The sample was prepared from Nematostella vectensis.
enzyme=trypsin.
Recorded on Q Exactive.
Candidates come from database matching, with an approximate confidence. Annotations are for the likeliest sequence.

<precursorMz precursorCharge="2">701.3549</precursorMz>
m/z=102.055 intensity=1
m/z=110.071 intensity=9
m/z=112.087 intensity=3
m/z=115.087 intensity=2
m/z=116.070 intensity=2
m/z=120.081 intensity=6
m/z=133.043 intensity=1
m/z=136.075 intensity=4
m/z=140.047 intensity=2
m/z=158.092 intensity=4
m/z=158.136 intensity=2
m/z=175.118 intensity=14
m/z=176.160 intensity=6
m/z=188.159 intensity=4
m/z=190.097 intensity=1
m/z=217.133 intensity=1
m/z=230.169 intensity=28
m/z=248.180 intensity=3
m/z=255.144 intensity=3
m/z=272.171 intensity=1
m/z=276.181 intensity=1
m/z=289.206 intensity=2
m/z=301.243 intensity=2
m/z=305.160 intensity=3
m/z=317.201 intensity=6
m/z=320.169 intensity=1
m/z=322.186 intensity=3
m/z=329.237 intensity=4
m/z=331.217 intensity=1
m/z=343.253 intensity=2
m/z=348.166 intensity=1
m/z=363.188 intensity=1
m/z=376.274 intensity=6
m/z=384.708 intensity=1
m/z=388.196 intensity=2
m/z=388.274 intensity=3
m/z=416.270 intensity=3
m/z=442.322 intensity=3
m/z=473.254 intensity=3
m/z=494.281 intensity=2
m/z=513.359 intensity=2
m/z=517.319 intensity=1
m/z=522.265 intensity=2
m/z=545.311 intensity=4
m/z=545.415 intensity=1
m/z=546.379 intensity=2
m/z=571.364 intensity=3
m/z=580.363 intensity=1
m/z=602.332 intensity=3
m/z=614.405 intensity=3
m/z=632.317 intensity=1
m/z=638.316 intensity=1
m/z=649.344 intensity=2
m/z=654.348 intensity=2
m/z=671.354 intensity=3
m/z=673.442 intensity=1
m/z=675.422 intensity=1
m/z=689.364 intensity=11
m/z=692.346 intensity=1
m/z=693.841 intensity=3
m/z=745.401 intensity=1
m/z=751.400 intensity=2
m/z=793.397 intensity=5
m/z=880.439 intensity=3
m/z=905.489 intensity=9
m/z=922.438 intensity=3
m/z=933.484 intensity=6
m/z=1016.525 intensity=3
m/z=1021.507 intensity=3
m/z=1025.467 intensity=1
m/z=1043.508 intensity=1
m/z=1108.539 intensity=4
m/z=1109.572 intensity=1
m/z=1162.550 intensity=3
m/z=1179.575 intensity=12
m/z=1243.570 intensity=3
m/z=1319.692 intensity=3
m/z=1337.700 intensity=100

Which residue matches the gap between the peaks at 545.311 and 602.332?
They sit 57.021 apart, and that matches glycine (G) (residue mass 57.021).

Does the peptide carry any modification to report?
Yes. The peptide carries the following: a TMT 6/10/11-plex tag on the N-terminus and oxidation on M8.

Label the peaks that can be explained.
175.118: y1 +R, 322.186: y2 +F, 317.201: b1 +(tmt)-S, 416.270: b2 +V, 545.311: b3 +E, 602.332: b4 +G, 689.364: b5 +S, 933.484: b7 +PF, 158.092: y1-NH3, 305.160: y2-NH3, 649.344: y5-CH4SO, 793.397: y7-CH4SO, 922.438: y8-CH4SO, 1021.507: y9-CH4SO, 671.354: b5-H2O, 1016.525: b8-CH4SO, 289.206: a1, 388.274: a2, 517.319: a3, 905.489: a7, 692.346: p-H2O(2+), 102.055: imm E, 112.087: imm R-NH3, 120.081: imm F, 230.169: tag ion

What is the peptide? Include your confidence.
(tmt)-SVEGSPFM(ox)FR (prob. 99%)

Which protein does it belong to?
Calponin-homology (CH) domain-containing protein (NEMVEDRAFT_v1g240553, A7RTE6), residues 1406 to 1415.

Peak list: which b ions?
b1, b2, b3, b4, b5 and b7.

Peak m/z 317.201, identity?
m/z 317.201, ion b1, the first residue (S), charge 1+.